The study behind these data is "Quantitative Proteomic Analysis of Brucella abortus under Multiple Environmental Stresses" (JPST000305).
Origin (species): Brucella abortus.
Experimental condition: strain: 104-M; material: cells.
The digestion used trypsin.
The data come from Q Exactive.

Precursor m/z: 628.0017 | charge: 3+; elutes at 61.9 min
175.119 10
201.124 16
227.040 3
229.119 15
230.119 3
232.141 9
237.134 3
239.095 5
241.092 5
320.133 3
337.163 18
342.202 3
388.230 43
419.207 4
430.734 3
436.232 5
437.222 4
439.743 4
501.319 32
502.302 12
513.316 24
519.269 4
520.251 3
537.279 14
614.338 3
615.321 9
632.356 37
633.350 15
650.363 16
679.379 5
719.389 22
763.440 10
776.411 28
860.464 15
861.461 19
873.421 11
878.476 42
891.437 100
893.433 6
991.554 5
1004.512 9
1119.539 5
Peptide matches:
  QAHVTILDIN[Deamidated]GSMLGVGR (99%)
Formula: C80H136N24O26S; Matched intensity: 79%; Bond coverage: 14 of 17; Protein match: Ubiquinone/menaquinone biosynthesis C-methyltransferase UbiE (ubiE, Q576Q0); Position in protein: 106-123; Organism: Brucella abortus; Neutral mass: 1880.983 Da; Order taken from the database: Q1-H3, G15-V16
Peak identities:
891.437,y9
388.230,y4
878.476,b8
632.356,y6
501.319,y5
776.411,y8
719.389,y7
337.163,b3
201.124,internal VT
650.363,b6
229.119,internal LD
860.464,b8-H2O
537.279,b5
873.421,y9-H2O
175.119,y1
232.141,y2
436.232,b4
991.554,b9
1119.539,y11
519.269,b5-H2O
439.743,b8++
437.222,y9-H2O++
419.207,b4-NH3
520.251,b5-NH3
237.134,internal HV
430.734,b8-H2O++
342.202,internal ILD
230.119,internal LD M+1
320.133,b3-NH3